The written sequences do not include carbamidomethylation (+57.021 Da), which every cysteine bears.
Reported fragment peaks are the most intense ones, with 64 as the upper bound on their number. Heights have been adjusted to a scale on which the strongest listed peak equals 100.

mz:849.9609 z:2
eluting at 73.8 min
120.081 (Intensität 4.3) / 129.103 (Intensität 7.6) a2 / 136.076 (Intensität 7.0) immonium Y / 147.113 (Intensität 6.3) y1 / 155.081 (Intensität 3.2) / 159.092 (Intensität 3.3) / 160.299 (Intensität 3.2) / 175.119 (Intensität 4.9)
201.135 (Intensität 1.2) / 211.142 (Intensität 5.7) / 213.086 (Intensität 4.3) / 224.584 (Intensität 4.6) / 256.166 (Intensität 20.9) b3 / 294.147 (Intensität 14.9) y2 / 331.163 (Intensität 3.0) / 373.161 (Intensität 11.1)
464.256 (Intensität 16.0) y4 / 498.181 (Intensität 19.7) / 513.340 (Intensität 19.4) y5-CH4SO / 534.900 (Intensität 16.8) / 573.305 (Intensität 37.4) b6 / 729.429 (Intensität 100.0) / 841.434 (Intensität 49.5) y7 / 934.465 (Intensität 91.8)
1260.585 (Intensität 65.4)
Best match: VGVLGM(ox)SVVTYLGIM(ox)K
Reliability: strong, 90%
Elemental formula: C76H131N17O22S2
Precursor error: -1.4 ppm
Share of listed intensity explained: 34%
Backbone bonds with an ion: 6 of 15
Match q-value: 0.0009
Stretches of unproven order: V1-V3, L4-M6, S7-V9, T10-L12, G13-I14

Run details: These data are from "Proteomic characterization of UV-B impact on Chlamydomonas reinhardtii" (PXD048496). Species: Chlamydomonas reinhardtii. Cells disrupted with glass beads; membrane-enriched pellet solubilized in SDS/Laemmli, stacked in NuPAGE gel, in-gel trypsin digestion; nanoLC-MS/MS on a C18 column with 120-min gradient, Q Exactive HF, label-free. The sample: material: cells, membrane-enriched pellet; treatment: control (UV-B blocked); time: 16 h; medium: High Salt Medium. Digestion enzyme: trypsin. Data were collected on Q Exactive HF.